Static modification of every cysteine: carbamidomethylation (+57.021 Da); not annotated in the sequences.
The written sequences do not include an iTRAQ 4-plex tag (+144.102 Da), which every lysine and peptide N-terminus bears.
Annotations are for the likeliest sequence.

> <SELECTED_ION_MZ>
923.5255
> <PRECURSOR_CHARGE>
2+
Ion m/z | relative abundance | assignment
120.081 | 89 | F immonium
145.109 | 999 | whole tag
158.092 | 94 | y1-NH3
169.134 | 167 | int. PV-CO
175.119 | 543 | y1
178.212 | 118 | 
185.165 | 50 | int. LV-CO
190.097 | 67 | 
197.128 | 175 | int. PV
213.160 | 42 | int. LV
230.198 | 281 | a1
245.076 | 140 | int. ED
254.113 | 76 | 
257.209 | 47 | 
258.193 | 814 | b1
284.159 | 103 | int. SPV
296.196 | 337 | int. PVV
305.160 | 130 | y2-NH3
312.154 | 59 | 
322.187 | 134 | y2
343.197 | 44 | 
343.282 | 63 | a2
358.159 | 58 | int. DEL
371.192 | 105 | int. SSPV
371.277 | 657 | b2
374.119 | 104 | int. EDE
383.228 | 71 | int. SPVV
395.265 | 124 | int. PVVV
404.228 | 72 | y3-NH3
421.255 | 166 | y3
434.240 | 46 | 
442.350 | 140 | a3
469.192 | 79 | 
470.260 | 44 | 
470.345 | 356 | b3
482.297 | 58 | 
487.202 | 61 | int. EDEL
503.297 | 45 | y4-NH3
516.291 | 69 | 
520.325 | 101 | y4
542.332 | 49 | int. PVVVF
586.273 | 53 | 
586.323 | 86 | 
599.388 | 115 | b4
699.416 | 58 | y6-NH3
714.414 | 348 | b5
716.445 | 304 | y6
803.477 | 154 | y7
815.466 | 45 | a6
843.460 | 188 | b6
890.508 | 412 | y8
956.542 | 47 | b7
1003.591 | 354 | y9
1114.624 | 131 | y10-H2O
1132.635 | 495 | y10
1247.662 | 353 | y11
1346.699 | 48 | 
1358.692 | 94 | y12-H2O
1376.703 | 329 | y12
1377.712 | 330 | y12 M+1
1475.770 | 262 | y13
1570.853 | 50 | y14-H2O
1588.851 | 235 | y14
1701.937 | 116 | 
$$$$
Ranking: {"ILVEDELSSPVVVFR": "99%"}
Elemental formula: C82[13C]3H140N19[15N]O25 | Precursor mass error: -0.3 ppm | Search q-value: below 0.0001 | Protein: Pyridoxal-dependent decarboxylase domain-containing protein 1 (Pdxdc1, Q99K01)

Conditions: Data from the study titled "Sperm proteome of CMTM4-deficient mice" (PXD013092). Taxon: Mus musculus. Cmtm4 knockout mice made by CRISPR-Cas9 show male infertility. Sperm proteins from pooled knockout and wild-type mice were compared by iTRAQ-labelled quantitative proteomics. Experimental condition: material: sperm; itraq mix: Cmtm4 knockout and wild type. Proteolysis: trypsin. Run on Q Exactive.